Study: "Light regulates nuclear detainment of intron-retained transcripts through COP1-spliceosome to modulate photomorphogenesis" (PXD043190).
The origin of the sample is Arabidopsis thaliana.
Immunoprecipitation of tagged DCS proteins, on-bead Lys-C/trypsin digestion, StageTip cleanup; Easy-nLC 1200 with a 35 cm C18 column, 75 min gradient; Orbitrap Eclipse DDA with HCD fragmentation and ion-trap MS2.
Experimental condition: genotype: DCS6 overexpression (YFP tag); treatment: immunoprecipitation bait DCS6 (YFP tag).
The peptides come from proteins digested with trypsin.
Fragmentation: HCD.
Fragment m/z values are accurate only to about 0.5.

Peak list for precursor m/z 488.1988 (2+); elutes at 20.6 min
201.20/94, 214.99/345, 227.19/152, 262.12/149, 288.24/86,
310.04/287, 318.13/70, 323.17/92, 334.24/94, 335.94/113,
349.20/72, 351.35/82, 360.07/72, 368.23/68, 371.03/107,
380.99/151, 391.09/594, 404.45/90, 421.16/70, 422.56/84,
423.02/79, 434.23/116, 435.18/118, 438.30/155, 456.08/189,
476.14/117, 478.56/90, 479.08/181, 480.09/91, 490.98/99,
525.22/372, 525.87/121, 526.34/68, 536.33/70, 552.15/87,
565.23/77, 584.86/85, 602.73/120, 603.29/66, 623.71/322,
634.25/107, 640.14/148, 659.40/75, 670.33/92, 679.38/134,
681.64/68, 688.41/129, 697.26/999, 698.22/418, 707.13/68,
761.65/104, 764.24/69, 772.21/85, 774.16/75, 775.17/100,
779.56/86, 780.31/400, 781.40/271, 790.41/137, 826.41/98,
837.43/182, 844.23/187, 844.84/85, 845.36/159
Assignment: MM(+15.99)GDSGAYK (98%)
Theoretical neutral mass: 974.3838 Da; Intensity explained: 34%; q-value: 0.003; From protein: Mitochondrial uncoupling protein 1 (PUMP1, O81845); Position in protein: 242-250; Protein's organism: Arabidopsis thaliana
Assignments: 310.04 [y2] | 318.13 [b3-18] | 335.94 [b3] | 349.20 [y7^2] | 380.99 [y3] | 421.16 [y4-17] | 422.56 [y8^2] | 438.30 [y4] | 479.08 [prec-18^2] | 525.22 [y5] | 640.14 [y6] | 697.26 [y7] | 698.22 [y7+i] | 844.23 [y8]